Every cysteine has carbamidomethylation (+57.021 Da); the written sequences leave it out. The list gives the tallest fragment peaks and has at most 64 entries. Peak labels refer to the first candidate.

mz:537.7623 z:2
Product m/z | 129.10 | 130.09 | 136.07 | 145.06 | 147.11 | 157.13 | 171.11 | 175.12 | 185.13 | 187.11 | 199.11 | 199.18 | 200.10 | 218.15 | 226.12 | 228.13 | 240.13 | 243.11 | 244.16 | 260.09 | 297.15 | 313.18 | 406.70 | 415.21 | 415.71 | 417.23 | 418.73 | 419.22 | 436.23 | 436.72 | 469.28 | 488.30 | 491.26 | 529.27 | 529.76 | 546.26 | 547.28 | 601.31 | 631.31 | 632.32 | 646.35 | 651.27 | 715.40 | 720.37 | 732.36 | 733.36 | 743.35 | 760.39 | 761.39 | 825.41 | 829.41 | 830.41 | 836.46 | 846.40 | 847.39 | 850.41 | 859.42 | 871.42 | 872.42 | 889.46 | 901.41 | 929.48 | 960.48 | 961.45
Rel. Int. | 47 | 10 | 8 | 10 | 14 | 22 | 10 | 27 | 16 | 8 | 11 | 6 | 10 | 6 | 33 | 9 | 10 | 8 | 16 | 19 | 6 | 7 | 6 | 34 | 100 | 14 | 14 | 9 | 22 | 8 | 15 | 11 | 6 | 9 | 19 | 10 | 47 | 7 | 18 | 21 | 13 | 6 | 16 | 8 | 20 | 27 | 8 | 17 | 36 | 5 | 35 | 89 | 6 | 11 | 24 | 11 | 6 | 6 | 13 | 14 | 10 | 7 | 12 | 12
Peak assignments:
ion	m/z
y_1	175.12
y_3	417.23
y_4	546.26
y_6	732.36
y_7	846.40
y_8	961.45
b_5	529.27
First choice: IDNSVEQNR
Match confidence: 90%
Next best: none in contention
Modified residues: none; Monoisotopic mass: 1073.5102 Da; Backbone bonds with an ion: 6 of 8; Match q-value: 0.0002; Organism: Caenorhabditis elegans

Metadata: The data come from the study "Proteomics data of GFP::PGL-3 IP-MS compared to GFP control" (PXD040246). Organism of origin: Caenorhabditis elegans. Conditions of this sample: material: embryos; treatment: heat stress (26 °C); extract: GFP-Trap immunoprecipitation. The protein sample was treated with trypsin for digestion. The instrument was Orbitrap Exploris 480, and the fragmentation method was HCD.